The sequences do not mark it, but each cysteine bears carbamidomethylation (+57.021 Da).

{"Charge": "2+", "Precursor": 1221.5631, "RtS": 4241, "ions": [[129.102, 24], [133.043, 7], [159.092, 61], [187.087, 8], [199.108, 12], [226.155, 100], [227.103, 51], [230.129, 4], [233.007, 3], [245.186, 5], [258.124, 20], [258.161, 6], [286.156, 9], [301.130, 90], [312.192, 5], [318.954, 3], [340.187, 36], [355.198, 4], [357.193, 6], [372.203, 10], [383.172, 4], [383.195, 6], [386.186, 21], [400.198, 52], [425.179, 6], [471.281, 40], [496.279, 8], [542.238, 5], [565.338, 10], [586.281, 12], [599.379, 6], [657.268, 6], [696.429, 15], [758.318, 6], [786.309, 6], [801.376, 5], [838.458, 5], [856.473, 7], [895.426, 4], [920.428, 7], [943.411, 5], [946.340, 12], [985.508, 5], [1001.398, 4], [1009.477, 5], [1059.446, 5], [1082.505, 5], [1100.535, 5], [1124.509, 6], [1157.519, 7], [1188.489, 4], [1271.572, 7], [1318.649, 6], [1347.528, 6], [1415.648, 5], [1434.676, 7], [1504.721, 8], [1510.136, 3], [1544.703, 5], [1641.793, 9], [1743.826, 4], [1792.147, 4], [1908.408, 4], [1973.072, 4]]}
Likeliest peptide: (carb)-AWVWNTHADFADECPKPELL
Conf.: 0.99
Runners-up: none close
Modified residues: carbamylation on the N-terminus
Molecular formula: C111H156N28O33S
Calculated mass: 2441.1110 Da
Precursor error: +0.3 ppm
Bond coverage: 15 of 19
Protein match: Ran-specific GTPase-activating protein (RANBP1, P43487)
Precursor neutral mass: 2441.112 Da
Fragment matches: imm. C(cam) 133.04, imm. W 159.09, PE-CO internal 199.11, PK internal 226.16, PE internal 227.10, y(2) 245.19, WV-CO internal 258.16, WV internal 286.16, b(2) 301.13, PEL internal 340.19, KPE internal 355.20, a(3) 372.20, CPK internal 386.19, b(3) 400.20, THAD internal 425.18, y(4) 471.28, PKPEL internal 565.34, b(4) 586.28, y(5) 599.38, y(6) 696.43, b(6) 801.38, y(7)-H2O 838.46, y(7) 856.47, b(7)-H2O 920.43, y(8) 985.51, b(8) 1009.48, y(9)-H2O 1082.51, y(9) 1100.54, b(9) 1124.51, b(10) 1271.57, y(11) 1318.65, y(12)-H2O 1415.65, y(13) 1504.72, y(14) 1641.79

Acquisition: Material from Homo sapiens was analysed. Conditions of this sample: clinical group: histologically normal; time: adult; material: monocytes; extract: basic reversed-phase peptide fractionation; method: basic reversed-phase fractionation, LTQ Orbitrap Elite; fraction: 27. These are HCD spectra.